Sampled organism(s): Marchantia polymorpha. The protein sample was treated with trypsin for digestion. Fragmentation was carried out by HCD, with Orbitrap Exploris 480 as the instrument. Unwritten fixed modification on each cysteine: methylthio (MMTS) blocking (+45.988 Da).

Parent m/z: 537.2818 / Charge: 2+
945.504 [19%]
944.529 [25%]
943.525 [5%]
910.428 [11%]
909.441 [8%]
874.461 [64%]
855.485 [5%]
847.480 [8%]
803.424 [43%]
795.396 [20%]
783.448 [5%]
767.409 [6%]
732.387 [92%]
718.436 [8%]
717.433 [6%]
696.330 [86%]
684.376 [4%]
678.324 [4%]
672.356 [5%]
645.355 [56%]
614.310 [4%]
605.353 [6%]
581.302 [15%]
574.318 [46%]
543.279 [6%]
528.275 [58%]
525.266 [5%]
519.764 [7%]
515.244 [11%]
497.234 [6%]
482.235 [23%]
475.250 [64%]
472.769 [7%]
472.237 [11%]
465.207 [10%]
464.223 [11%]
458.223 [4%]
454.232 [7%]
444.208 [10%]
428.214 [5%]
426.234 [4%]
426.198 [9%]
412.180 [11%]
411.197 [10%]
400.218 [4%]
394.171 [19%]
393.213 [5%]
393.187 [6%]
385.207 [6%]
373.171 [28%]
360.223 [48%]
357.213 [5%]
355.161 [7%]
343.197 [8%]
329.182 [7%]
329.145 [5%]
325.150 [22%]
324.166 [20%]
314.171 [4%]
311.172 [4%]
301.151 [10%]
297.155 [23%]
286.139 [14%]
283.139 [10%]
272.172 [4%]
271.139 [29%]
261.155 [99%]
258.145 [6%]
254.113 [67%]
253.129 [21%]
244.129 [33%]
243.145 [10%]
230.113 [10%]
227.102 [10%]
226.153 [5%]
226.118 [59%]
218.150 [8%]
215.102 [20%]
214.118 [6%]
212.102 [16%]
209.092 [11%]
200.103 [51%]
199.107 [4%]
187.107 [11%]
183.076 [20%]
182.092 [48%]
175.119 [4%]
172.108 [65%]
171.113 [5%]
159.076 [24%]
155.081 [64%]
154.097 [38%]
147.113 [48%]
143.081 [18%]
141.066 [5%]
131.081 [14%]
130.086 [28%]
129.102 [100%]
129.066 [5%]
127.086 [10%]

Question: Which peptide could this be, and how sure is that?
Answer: QAAASAVDVNK (confident)

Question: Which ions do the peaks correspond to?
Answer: 129.102 y1-H2O; 130.086 y1-NH3; 131.081 int(AS-CO); 141.066 int(AS-H2O); 143.081 int(AA); 147.113 y1; 159.076 int(AS); 171.113 int(AV); 172.108 a2; 182.092 b2-H2O; 183.076 b2-NH3; 187.107 int(VD-CO); 200.103 b2; 212.102 int(AAS-H2O); 214.118 int(VN); 215.102 int(VD); 230.113 int(AAS); 243.145 a3; 244.129 y2-NH3; 253.129 b3-H2O; 254.113 b3-NH3; 258.145 int(SAV); 261.155 y2; 271.139 b3; 286.139 int(AVD); 301.151 int(AAAS); 314.171 int(VDV); 324.166 b4-H2O; 325.150 b4-NH3; 329.145 int(DVN); 329.182 int(ASAV); 343.197 y3-NH3; 360.223 y3; 373.171 int(SAVD); 385.207 int(AVDV); 393.213 y8-H2O²⁺; 411.197 b5-H2O; 412.180 b5-NH3; 428.214 int(VDVN); 458.223 y4-NH3; 475.250 y4; 482.235 b6-H2O; 528.275 parent-H2O²⁺; 574.318 y5; 581.302 b7-H2O; 645.355 y6; 696.330 b8-H2O; 732.387 y7; 795.396 b9-H2O; 803.424 y8; 874.461 y9; 909.441 b10-H2O; 910.428 b10-NH3; 945.504 y10

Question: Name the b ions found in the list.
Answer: b2 and b3.

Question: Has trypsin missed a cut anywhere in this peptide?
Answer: No, none.